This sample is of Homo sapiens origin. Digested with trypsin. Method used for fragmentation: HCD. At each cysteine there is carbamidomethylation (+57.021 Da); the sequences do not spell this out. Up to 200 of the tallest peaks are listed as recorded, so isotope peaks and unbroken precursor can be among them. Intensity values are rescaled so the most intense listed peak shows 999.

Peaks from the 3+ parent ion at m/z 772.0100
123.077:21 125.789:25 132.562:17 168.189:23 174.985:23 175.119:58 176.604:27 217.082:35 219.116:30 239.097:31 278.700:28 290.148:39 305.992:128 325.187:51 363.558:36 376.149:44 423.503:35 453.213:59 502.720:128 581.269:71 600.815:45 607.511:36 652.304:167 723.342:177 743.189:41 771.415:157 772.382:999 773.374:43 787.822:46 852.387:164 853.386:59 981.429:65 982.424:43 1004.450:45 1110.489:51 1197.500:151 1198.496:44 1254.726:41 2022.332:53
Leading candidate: M[+15.9949]VEKEEAGGGISEEEAAQYDR, 99%
Modified residues: oxidation on M1
Formula: C94H148N26O40S
Theoretical neutral mass: 2313.0067 Da
Error: +0.6 ppm
Explained intensity: 44%
Source protein: SUMO-activating enzyme subunit 1 (SAE1, Q9UBE0)
Taxon: Homo sapiens
Precursor neutral mass: 2313.008 Da
Matched peaks: y1 +R 175.119 | y2 +D 290.148 | y3 +Y 453.213 | y4 +Q 581.269 | y5 +A 652.304 | y6 +A 723.342 | y7 +E 852.387 | y8 +E 981.429 | y9 +E 1110.489 | y10 +S 1197.500 | b3 +M[+15.9949]VE 376.149 | b10 1004.450 | b10²⁺ 502.720 | b15-NH3²⁺ 787.822 | a2 219.116 | internal-SE 217.082 | y7 M+1 853.386 | y8 M+1 982.424 | y10 M+1 1198.496